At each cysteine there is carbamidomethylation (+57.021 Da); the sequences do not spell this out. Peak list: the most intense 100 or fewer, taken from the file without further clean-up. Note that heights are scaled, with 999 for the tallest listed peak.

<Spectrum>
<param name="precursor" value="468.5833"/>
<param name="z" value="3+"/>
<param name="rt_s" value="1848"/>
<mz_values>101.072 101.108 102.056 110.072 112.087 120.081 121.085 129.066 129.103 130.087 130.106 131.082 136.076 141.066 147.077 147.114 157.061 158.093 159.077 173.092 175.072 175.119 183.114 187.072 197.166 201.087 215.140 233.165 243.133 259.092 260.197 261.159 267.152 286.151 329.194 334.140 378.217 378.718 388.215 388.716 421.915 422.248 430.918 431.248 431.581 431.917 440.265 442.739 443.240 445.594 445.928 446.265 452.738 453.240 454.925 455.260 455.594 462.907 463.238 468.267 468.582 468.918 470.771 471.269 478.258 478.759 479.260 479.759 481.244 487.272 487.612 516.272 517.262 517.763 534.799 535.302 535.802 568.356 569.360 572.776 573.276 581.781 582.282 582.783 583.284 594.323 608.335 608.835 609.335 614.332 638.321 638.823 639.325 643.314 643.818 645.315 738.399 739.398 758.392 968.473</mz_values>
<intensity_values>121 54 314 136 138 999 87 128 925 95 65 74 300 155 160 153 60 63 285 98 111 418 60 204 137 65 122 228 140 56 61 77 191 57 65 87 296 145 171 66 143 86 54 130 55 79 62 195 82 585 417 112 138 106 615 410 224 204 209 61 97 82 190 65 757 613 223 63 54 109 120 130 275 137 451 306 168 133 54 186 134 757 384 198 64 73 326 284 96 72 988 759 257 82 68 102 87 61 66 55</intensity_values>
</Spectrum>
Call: KLEEELEAMRR [99%]
PTMs: none; Formula: C58H102N18O20S; Theoretical neutral mass: 1402.7238 Da; Mass error: +3.0 ppm; Explained intensity: 33%; Cleavages seen: 7 of 10
Annotation:
m/z 638.321: y10++
m/z 638.823: y10++ iso1
m/z 581.781: y9++
m/z 175.119: y1
m/z 582.282: y9++ iso1
m/z 102.056: immonium E
m/z 517.262: y8++
m/z 639.325: y10++ iso2
m/z 463.238: precursor-NH3+++ iso1
m/z 462.907: precursor-NH3+++
m/z 582.783: y9++ iso2
m/z 267.152: y4++
m/z 572.776: y9-H2O++
m/z 388.215: y6++
m/z 452.738: y7++
m/z 112.087: immonium R-NH3
m/z 517.763: y8++ iso1
m/z 573.276: y9-H2O++ iso1
m/z 516.272: y4-NH3
m/z 453.240: y7++ iso1
m/z 645.315: y5-NH3
m/z 468.582: precursor+++
m/z 468.918: precursor+++ iso1
m/z 758.392: y6-NH3
m/z 388.716: y6++ iso1
m/z 583.284: y9++ iso3
m/z 158.093: y1-NH3
m/z 101.108: a1

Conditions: Sample source (organism): Sus scrofa domesticus. The sample: material: decellularized heart extracellular matrix hydrogel. Peptides were generated by digestion with trypsin. Measured on Q Exactive HF (HCD).